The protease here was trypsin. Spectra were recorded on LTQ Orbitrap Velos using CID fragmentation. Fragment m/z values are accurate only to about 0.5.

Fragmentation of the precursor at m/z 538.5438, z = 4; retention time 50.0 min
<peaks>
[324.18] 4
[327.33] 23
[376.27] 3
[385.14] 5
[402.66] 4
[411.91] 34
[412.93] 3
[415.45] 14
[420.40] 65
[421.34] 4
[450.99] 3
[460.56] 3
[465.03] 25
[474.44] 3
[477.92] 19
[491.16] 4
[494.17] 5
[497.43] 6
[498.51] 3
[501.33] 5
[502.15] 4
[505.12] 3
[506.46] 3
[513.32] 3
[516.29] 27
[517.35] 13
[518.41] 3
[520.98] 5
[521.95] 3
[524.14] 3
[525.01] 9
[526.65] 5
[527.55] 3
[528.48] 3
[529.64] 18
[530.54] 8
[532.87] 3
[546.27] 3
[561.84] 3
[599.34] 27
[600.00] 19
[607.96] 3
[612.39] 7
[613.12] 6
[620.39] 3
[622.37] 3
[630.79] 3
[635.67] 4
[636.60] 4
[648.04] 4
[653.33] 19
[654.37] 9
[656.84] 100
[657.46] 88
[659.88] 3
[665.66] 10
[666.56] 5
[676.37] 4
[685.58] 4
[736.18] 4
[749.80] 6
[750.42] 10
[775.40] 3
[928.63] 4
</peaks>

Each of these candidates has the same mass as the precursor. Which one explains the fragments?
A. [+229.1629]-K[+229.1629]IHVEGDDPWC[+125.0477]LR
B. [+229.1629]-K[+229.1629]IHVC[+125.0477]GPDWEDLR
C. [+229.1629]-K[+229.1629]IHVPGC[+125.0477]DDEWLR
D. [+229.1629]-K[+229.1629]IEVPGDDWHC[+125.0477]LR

D, which is [+229.1629]-K[+229.1629]IEVPGDDWHC[+125.0477]LR. b and y ion matches: 10 for A, 6 for B, 9 for C and 18 for D.

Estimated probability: 0.99
Fragment annotation: b8^2 = 656.84; y5^2 = 420.40; b7^2 = 599.34; y3 = 516.29; b4^2 = 465.03; y4^2 = 327.33; y4 = 653.33; y6^2 = 477.92; b3^2 = 415.45; y4+i = 654.37; b4 = 928.63